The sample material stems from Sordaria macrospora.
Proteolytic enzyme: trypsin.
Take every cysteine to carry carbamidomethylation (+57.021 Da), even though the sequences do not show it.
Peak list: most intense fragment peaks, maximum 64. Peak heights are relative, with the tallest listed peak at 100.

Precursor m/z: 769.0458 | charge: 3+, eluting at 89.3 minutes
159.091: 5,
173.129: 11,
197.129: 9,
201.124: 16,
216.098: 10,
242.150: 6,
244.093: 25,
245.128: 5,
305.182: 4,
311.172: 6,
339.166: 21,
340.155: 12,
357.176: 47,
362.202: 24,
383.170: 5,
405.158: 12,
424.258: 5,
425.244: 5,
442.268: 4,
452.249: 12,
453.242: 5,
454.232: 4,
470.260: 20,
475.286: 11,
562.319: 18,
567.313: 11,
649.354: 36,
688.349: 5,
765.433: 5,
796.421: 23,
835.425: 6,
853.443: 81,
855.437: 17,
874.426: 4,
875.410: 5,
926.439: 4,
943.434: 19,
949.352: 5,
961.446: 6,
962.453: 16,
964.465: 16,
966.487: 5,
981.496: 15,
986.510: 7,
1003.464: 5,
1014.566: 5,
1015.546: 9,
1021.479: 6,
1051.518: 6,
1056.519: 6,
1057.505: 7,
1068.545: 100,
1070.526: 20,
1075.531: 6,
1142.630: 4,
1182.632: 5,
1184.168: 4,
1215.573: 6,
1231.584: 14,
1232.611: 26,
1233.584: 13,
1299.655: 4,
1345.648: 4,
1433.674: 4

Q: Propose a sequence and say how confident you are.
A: QLDIPFCSLYSQGFSSLGGTK
Confidence in the match: 99%
Next best: none

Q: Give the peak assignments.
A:
305.182  y3
362.202  y4
475.286  y5
562.319  y6
649.354  y7
796.421  y8
853.443  y9
981.496  y10
1068.545  y11
1231.584  y12
242.150  b2
357.176  b3
470.260  b4
567.313  b5
961.446  b8
835.425  y9-H2O
964.465  y10-NH3
1051.518  y11-NH3
339.166  b3-H2O
340.155  b3-NH3
452.249  b4-H2O
943.434  b8-H2O
1056.519  b9-H2O
1057.505  b9-NH3
442.268  a4
173.129  int. SL-CO
201.124  int. SL
216.098  int. SQ
245.128  int. PF
405.158  int. PFC

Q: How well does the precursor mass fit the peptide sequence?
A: Calculated m/z: 769.0438; error: +2.6 ppm.